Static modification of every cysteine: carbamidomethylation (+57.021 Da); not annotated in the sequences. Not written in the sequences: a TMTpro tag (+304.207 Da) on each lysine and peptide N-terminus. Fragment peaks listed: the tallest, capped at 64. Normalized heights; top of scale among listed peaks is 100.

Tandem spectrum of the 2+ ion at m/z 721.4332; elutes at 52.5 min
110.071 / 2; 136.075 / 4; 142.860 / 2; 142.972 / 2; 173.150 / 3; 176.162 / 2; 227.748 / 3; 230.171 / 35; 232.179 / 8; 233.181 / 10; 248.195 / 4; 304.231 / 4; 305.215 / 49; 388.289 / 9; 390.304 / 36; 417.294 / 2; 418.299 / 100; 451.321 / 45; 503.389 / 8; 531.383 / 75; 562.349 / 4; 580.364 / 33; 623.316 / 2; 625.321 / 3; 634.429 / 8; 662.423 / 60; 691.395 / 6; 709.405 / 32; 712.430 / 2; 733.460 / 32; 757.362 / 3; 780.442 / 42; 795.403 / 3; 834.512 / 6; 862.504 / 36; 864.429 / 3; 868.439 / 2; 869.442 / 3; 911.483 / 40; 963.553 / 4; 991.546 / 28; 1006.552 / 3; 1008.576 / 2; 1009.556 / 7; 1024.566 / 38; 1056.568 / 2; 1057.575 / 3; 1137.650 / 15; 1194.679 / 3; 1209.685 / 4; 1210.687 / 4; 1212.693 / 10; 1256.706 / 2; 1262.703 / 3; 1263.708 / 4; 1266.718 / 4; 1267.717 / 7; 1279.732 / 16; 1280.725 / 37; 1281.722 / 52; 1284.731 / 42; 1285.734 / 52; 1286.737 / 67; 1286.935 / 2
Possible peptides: {"LLMAEEK": 0.50, "LIMAEEK": 0.50}
The sequence fits with Ile and with Leu.
Neutral mass: 1440.852 Da
Peak assignments for the leading candidate: 305.215: tag ion, 390.304: a1, 418.299: b1, 451.321: y1, 503.389: a2, 531.383: b2, 562.349: y2-H2O, 580.364: y2, 634.429: a3, 662.423: b3, 691.395: y3-H2O, 709.405: y3, 712.430: parent-H2O^2, 733.460: b4, 780.442: y4, 834.512: a5, 862.504: b5, 911.483: y5, 963.553: a6, 991.546: b6, 1006.552: y6-H2O, 1024.566: y6

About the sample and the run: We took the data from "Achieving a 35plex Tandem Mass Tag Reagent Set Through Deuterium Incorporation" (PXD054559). The specimen is from Homo sapiens. Recorded for this sample: material: cells. The protease used was trypsin. Precursors were fragmented using HCD.